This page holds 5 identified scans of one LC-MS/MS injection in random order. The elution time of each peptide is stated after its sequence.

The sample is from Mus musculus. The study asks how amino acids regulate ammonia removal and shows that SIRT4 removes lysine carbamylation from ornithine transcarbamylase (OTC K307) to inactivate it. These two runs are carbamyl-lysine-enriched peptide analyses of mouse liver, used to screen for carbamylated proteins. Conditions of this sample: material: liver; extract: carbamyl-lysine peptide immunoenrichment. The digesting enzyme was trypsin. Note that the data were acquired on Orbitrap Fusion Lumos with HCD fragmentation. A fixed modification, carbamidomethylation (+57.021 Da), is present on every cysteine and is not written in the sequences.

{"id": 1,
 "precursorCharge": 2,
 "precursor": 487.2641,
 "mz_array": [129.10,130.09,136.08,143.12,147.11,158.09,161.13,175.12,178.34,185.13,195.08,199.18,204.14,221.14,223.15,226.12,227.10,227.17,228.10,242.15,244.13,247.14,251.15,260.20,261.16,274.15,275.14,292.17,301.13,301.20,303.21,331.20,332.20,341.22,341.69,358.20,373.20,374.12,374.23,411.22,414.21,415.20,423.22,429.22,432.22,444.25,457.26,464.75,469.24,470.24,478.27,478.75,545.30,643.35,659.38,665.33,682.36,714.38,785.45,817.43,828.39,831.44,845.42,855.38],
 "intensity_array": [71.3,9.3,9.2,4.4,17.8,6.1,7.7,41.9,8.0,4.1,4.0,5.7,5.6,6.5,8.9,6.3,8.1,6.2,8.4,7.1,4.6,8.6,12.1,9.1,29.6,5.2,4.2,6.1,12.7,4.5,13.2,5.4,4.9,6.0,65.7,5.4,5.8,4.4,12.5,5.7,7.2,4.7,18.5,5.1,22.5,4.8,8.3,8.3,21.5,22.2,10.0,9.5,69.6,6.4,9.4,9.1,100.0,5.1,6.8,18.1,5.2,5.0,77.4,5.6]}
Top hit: KYHLQER (0.99)
Matched peaks:
imm(Y): 136.08
y1-NH3: 158.09
y1: 175.12
internal HL-CO: 223.15
internal LQ: 242.15
internal HL: 251.15
b2-H2O: 274.15
b2-NH3: 275.14
b2: 292.17
internal YH: 301.13
y5^2+: 341.69
b3-H2O: 411.22
y3-H2O: 414.21
y3-NH3: 415.20
y6^2+: 423.22
b3: 429.22
y3: 432.22
precursor-NH3^2+: 478.75
y4: 545.30
y5-NH3: 665.33
y5: 682.36
y6-NH3: 828.39
y6: 845.42
Eluted at 10.7 min

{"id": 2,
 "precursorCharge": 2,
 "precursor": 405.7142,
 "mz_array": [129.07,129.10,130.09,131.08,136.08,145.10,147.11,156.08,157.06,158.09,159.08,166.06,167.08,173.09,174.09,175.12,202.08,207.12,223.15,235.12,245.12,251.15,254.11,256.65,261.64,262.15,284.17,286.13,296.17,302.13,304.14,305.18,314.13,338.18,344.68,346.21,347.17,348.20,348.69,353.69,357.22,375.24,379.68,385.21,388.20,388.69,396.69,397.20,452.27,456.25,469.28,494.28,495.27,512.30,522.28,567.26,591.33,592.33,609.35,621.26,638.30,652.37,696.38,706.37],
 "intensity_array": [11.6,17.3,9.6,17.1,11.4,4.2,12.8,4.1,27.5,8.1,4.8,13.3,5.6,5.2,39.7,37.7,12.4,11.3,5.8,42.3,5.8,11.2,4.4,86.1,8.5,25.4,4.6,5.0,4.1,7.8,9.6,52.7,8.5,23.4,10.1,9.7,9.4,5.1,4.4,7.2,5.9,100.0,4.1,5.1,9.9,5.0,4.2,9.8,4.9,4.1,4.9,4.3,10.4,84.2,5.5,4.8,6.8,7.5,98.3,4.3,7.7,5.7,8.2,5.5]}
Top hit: NSPHLSR (0.99)
Matched peaks:
y1-NH3: 158.09
a2: 174.09
y1: 175.12
b2: 202.08
internal PH-CO: 207.12
internal HL-CO: 223.15
internal PH: 235.12
y2-NH3: 245.12
internal HL: 251.15
y4^2+: 256.65
y2: 262.15
y5-H2O^2+: 296.17
y5^2+: 305.18
internal HLS: 338.18
internal PHL: 348.20
y6^2+: 348.69
y3-H2O: 357.22
y3: 375.24
precursor-NH3^2+: 397.20
y4-H2O: 494.28
y4-NH3: 495.27
y4: 512.30
y5: 609.35
y6: 696.38
Eluted at 8.1 min

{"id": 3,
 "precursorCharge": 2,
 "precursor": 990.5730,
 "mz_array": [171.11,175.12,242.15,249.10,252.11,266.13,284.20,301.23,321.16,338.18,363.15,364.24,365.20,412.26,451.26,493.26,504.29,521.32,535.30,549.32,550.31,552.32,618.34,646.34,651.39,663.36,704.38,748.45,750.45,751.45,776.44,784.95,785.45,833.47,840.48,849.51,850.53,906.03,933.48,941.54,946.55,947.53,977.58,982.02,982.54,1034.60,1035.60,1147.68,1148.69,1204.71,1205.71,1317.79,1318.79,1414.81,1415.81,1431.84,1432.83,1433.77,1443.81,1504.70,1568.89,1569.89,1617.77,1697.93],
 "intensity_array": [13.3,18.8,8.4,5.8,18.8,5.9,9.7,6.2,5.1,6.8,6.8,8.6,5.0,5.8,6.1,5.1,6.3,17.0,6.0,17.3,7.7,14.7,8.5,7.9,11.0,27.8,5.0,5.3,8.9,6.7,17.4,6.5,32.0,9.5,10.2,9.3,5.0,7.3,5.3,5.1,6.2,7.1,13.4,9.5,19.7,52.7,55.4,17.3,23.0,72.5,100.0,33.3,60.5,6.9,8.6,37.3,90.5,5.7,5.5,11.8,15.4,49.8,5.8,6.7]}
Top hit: VALQHNLGLGGAVVVTLYR (0.99)
Matched peaks:
b2: 171.11
y1: 175.12
internal LQ: 242.15
internal HN: 252.11
internal QH: 266.13
b3: 284.20
y2-NH3: 321.16
y2: 338.18
internal HNL: 365.20
b4: 412.26
y3: 451.26
internal LQHN: 493.26
a5: 521.32
y4-NH3: 535.30
b5: 549.32
y4: 552.32
b6-NH3: 646.34
y5: 651.39
b6: 663.36
a7: 748.45
y6: 750.45
b7: 776.44
y15^2+: 784.95
b8: 833.47
y16-NH3^2+: 840.48
y7: 849.51
b9: 946.55
y9: 977.58
y10: 1034.60
y10 isotope: 1035.60
y11: 1147.68
y11 isotope: 1148.69
y12: 1204.71
y12 isotope: 1205.71
y13: 1317.79
y14-NH3: 1414.81
y14-NH3 isotope: 1415.81
y14: 1431.84
y15: 1568.89
Eluted at 45.0 min

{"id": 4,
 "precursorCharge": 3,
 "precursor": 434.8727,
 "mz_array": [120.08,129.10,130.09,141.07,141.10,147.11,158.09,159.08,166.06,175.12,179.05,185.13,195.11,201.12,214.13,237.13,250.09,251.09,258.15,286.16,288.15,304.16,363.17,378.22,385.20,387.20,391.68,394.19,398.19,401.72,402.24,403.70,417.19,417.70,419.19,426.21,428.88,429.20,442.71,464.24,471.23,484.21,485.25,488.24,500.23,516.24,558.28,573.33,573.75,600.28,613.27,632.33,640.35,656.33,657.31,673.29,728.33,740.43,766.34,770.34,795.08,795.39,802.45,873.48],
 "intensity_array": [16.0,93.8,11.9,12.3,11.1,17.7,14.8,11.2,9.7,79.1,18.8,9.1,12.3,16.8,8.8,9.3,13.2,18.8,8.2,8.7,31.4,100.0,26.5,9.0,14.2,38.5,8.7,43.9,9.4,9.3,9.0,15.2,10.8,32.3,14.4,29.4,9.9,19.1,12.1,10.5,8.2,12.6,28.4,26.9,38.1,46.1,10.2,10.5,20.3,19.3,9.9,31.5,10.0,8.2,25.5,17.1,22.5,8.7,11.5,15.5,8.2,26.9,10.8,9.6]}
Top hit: RTEEPDRDER (0.99)
Matched peaks:
y1-NH3: 158.09
y1: 175.12
b2: 258.15
y4^2+: 288.15
y2: 304.16
b3: 387.20
y6^2+: 394.19
y3: 419.19
precursor-NH3^3+: 429.20
b7^2+: 442.71
a4: 488.24
b8^2+: 500.23
b4: 516.24
y9^2+: 573.75
y5-NH3: 673.29
b6: 728.33
y6-NH3: 770.34
Eluted at 9.6 min

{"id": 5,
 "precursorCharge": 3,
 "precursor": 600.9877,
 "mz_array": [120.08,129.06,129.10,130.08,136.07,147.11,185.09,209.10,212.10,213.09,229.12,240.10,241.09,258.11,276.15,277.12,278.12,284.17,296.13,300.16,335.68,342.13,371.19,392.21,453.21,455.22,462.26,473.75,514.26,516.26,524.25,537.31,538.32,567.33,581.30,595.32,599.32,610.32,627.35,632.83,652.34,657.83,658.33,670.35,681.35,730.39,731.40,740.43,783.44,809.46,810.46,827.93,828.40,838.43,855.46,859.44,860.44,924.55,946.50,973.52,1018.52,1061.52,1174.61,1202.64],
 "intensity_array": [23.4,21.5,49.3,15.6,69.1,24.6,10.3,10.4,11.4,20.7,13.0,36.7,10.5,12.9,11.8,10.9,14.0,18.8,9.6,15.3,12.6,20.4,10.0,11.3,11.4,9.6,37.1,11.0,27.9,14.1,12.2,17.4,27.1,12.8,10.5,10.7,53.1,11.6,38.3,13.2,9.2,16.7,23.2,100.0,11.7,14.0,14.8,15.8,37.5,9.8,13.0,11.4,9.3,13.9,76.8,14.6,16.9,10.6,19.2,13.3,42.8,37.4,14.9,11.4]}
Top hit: KQQELLDYIAHSVEK (0.99)
Matched peaks:
b2-H2O^2+: 120.08
y1-H2O: 129.10
y1-NH3: 130.08
imm(Y): 136.07
y1: 147.11
internal AH: 209.10
internal LD: 229.12
y2: 276.15
internal AHS-H2O: 278.12
internal AHS: 296.13
y5^2+: 300.16
y6^2+: 335.68
internal HSVE: 453.21
y4: 462.26
y8^2+: 473.75
b4: 514.26
y5-H2O: 581.30
precursor-NH3^3+: 595.32
y5: 599.32
b5-NH3: 610.32
b5: 627.35
y6-H2O: 652.34
y6: 670.35
b6: 740.43
y7: 783.44
b14^2+: 827.93
b7-NH3: 838.43
b7: 855.46
y8: 946.50
b8: 1018.52
y9: 1061.52
y10: 1174.61
b10: 1202.64
Likely interfering peptide: EQLDPDELETITMHK [z=3] - b2 258.11, y2 284.17, b3 371.19, y4 516.26, y6 730.39, y7 859.44
Eluted at 39.5 min